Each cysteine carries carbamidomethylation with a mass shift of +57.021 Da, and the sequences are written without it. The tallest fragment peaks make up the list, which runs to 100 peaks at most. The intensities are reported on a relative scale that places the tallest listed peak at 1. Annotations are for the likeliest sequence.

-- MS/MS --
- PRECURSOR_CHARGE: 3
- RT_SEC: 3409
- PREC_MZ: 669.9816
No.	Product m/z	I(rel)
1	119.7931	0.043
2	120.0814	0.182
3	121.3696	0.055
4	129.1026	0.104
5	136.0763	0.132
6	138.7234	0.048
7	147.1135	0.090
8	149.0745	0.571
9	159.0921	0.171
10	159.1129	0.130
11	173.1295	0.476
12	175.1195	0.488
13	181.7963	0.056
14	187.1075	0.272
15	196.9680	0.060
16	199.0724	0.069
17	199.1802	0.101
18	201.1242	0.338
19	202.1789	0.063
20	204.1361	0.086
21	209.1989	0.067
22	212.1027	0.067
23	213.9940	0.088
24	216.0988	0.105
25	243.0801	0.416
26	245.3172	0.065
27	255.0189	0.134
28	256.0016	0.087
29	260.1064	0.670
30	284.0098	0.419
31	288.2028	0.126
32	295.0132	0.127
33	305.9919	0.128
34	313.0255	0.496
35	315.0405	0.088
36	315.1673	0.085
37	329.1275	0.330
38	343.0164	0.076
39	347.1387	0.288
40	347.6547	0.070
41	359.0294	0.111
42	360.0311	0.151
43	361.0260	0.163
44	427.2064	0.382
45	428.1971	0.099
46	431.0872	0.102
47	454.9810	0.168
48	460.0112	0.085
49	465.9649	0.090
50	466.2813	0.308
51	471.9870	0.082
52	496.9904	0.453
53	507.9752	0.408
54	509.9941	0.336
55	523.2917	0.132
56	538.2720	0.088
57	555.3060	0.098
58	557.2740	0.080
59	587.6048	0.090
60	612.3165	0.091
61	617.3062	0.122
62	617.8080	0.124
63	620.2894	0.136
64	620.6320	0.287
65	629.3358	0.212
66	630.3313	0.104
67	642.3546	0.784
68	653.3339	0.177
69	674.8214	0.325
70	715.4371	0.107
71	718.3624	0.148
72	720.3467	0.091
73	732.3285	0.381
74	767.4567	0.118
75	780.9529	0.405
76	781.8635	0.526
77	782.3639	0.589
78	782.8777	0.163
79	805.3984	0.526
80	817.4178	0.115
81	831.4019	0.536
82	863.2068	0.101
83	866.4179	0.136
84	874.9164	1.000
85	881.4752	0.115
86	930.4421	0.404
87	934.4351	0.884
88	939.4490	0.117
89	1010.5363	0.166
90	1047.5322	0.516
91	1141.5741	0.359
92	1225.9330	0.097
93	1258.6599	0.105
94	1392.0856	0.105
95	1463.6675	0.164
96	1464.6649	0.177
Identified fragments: {"y14++": 874.9164, "y7": 934.4351, "b2": 260.1064, "b13-H2O++": 782.3639, "y13++": 831.4019, "y12++": 781.8635, "y6": 805.3984, "y8": 1047.5322, "y1": 175.1195, "b2-NH3": 243.0801, "y15-NH3++": 930.4421, "y3": 427.2064, "y11++": 732.3285, "b3-H2O": 329.1275, "y10++": 674.8214, "b3": 347.1387, "internal-SV": 187.1075, "y11 isotope": 1464.6649, "Imm-W": 159.0921, "y11": 1463.6675, "y5": 718.3624, "y14-NH3++": 866.4179, "Imm-Y": 136.0763, "internal-SV-CO": 159.1129, "y9++ isotope": 617.8080, "y9++": 617.3062, "internal-QS": 216.0988, "b4-H2O": 428.1971, "y4": 555.3060, "y4-NH3": 538.2720, "internal-QSV": 315.1673}
Candidate: MQSVVDDWIESYKHDR (very high, 99%)
Chemical formula: C87H130N24O29S
Monoisotopic mass: 2006.9156 Da
Precursor mass error: +3.7 ppm
From protein: Cohesin subunit SA-2 (STAG2, Q8N3U4)
Taxon: Homo sapiens
Stretches of unproven order: M1-Q2, H14-D15

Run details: Sample origin: Homo sapiens. The experiment used HCD for fragmentation.